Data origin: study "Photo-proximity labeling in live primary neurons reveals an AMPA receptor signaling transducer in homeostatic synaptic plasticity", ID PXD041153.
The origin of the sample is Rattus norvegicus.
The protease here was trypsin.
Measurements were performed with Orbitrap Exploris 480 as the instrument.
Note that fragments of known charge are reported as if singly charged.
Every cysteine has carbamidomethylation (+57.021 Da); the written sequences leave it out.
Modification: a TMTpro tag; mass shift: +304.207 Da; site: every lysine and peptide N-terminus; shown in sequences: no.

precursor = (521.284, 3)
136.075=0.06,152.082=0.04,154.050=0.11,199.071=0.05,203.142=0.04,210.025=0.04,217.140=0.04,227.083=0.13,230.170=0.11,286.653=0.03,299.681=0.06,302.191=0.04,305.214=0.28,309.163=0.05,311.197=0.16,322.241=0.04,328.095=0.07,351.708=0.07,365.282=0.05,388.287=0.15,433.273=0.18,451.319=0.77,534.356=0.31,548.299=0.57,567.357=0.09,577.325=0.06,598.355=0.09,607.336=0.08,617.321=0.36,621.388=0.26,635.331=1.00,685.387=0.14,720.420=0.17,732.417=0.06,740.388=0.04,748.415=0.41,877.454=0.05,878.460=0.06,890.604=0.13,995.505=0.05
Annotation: 451.32 [y1 +K] | 598.36 [y2 +M[Oxidation]] | 299.68 [y2^2] | 685.39 [y3 +S] | 433.27 [b1 +Q] | 548.30 [b2 +D] | 635.33 [b3 +S] | 748.42 [b4 +L] | 877.45 [b5 +E] | 534.36 [y2-CH4SO] | 621.39 [y3-CH4SO] | 617.32 [b3-H2O] | 607.34 [a3] | 720.42 [a4] | 305.21 [whole tag]
Sequence: QDSLESM[Oxidation]K
Reliability: secure
Modified residues: oxidation on M7
Calculated monoisotopic mass: 1560.8315 Da
Explained intensity: 73%
Bonds covered: 7 of 7
Species: Rattus norvegicus
Measured neutral mass: 1560.830 Da